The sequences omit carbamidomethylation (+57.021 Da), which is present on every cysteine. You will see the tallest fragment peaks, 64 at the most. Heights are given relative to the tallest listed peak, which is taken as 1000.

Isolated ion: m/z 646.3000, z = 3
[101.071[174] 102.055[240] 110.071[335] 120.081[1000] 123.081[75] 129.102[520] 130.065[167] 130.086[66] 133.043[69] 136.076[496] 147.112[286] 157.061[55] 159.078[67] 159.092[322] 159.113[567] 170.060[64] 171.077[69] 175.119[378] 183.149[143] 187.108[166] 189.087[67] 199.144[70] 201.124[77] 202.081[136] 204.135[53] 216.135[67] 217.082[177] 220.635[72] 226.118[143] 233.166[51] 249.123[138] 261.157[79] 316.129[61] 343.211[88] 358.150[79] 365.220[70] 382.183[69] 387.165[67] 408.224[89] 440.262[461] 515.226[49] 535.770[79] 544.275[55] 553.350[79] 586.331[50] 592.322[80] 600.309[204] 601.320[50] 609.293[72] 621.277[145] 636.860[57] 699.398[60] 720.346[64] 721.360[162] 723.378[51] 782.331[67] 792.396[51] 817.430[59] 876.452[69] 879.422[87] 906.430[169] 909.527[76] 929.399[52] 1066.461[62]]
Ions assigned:
| m/z | ion |
|---|---|
| 101.071 | Imm-Q |
| 102.055 | Imm-E |
| 120.081 | Imm-F |
| 129.102 | y1-H2O |
| 130.086 | y1-NH3 |
| 147.112 | y1 |
| 249.123 | a2 |
| 261.157 | y2 |
| 408.224 | y3 |
| 721.360 | y6 |
| 782.331 | b6 |
| 792.396 | y7 |
| 879.422 | y8 |
| 929.399 | b7 |
Putative IDs:
- FEKDFDFESANAQFNK (secure)
Chemical formula: C88H121N21O29
Calculated monoisotopic mass: 1935.8639 Da
Explained intensity: 32%
Species: Homo sapiens
Precursor neutral mass: 1935.878 Da
Order taken from the database: F1-D6, N11-Q13

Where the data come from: The analysed material came from Homo sapiens. Protein cleavage by trypsin. Fragmented by HCD.